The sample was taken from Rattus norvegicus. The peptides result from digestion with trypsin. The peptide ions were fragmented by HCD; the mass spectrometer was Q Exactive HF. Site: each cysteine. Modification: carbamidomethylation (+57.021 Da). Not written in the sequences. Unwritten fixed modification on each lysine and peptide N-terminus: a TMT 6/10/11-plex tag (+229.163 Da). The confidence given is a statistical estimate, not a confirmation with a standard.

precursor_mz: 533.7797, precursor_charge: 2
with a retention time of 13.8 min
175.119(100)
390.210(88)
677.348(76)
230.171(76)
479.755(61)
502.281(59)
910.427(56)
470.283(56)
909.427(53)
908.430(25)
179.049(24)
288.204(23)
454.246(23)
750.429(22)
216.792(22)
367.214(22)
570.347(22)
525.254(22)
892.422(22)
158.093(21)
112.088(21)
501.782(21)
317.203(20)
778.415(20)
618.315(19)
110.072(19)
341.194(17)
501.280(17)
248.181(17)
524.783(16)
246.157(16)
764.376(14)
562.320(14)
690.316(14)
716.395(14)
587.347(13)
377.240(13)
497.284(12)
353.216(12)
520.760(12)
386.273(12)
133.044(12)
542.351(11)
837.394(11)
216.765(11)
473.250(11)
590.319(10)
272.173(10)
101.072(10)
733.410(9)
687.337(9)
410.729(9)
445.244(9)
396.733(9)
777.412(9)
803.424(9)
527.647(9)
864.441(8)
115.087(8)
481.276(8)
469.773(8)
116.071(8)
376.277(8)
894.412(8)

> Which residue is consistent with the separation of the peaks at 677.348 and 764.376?
Taking the difference yields 87.028, in agreement with serine (S), residue mass 87.032.

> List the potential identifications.
FGQDSQR
Reliability: 95%

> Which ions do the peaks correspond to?
175.119 (y(1) +R), 390.210 (y(3) +SQ), 690.316 (y(6) +GQD), 377.240 (b(1) +F), 562.320 (b(3) +GQ), 677.348 (b(4) +D), 764.376 (b(5) +S), 158.093 (y(1)-NH3), 101.072 (immonium Q), 112.088 (immonium R-NH3), 230.171 (cleaved tag)

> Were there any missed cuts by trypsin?
No missed cleavages.